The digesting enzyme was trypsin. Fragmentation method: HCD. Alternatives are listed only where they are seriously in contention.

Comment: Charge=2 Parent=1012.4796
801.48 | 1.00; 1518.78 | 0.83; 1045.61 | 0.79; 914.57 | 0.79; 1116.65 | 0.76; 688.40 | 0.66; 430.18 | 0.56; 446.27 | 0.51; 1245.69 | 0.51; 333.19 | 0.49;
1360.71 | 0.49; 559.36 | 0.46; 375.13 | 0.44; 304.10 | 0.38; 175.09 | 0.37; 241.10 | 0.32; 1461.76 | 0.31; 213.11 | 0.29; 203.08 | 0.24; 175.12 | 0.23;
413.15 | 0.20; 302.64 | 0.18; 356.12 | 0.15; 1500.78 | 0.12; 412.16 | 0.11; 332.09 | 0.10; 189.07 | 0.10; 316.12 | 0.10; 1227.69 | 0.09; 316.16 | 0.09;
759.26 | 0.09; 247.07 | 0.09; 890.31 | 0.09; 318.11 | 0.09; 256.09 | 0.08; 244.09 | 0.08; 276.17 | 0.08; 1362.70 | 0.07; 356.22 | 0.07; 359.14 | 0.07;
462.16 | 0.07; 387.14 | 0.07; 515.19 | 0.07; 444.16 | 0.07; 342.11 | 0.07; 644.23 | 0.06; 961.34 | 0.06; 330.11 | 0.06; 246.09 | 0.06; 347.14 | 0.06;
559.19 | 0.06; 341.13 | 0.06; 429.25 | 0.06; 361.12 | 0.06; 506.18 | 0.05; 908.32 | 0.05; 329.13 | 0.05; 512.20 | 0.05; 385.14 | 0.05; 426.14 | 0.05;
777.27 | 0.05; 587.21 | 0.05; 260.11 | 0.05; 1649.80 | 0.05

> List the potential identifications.
AMDGMGTDEAMIIEILGTR (confidence 99%)

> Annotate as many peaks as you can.
y1+ +R (175.12) | y2+ +T (276.17) | y3+ +G (333.19) | y4+ +L (446.27) | y5+ +I (559.36) | y6+ +E (688.40) | y7+ +I (801.48) | y8+ +I (914.57) | y9+ +M (1045.61) | y10+ +A (1116.65) | y11+ +E (1245.69) | y12+ +D (1360.71) | y13+ +T (1461.76) | y14+ +G (1518.78) | b2+ +AM (203.08) | b3+ +D (318.11) | b4+ +G (375.13) | b5+ +M (506.18) | b9+ (908.32) | y3-NH3+ (316.16) | y4-NH3+ (429.25) | y14-H2O+ (1500.78) | b9-H2O+ (890.31) | b10-H2O+ (961.34) | a2+ (175.09) | a4+ (347.14) | internal-GM (189.07) | internal-GMG (246.09) | internal-MD (247.07) | internal-MDG (304.10) | internal-IIE (356.22) | internal-DGMG (361.12)

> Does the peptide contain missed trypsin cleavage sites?
No site was missed.

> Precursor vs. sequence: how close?
Against the calculated m/z of 1012.4785, the error is +1.1 ppm.